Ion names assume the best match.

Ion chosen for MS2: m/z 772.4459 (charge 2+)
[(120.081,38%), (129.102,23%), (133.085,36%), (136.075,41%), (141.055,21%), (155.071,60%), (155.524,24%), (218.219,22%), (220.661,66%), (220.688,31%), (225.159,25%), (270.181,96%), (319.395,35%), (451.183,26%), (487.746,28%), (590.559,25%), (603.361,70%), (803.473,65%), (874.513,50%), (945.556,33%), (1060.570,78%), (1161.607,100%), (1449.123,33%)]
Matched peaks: 120.081 imm. F | 129.102 a2 | 270.181 b3 | 603.361 y5 | 803.473 y7 | 874.513 y8 | 945.556 y9 | 1060.570 y10 | 1161.607 y11
Best candidate: VGLLTDAASLPLFAR 99%
Mods: none
Formula: C71H118N18O20
Calculated mass: 1542.8770 Da
Backbone bonds with an ion: 7 of 14
Neutral mass: 1542.877 Da
Stretches of unproven order: V1-L3, S9-L10, P11-R15

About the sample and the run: The protease here was trypsin. Acquired on Orbitrap Fusion. The software merged each recognised isotope cluster into one peak at charge 1.